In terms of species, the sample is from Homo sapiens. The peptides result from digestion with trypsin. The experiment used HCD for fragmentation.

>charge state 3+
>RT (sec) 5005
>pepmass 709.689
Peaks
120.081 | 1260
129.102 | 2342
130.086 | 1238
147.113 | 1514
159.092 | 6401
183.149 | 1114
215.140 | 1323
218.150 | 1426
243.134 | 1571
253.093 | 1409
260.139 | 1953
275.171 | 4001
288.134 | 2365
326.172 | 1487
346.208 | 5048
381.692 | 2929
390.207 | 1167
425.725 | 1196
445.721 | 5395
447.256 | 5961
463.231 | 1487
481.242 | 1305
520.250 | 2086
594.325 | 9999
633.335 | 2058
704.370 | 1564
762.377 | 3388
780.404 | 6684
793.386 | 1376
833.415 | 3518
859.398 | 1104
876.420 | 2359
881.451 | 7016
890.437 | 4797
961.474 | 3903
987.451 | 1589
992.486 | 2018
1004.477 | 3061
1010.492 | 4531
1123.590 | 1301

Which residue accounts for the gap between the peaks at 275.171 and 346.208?
The gap is 71.037, which matches alanine (A), residue mass 71.037.

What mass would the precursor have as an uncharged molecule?
Multiplying (m/z − 1.00728) by 3 gives a neutral mass of 2126.045 Da.

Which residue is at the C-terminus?
K = lysine.

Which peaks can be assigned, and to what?
y1 +K at 147.113; y2 +A at 218.150; y3 +G at 275.171; y4 +A at 346.208; y5 +T at 447.256; y6 +F at 594.325; y7 +W at 780.404; y8 +T at 881.451; y9 +E at 1010.492; b8 at 876.420; b9 +Q at 1004.477; y1-H2O at 129.102; y1-NH3 at 130.086; y9-H2O at 992.486; b9-NH3 at 987.451; internal-LE-CO at 215.140; internal-LE at 243.134; internal-DH at 253.093; internal-TW-CO at 260.139; internal-TW at 288.134; internal-PID at 326.172; internal-PIDH at 463.231; internal-PIDHG at 520.250; internal-PIDHGL at 633.335; immonium F at 120.081; immonium W at 159.092

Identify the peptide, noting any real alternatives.
(carb)-APIDHGLEQLETWFTAGAK (prob. 0.99)

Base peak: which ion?
The ion observed at m/z 594.325 is y6. It represents the last 6 residues (FTAGAK), charge 1+.

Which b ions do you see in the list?
b8 and b9.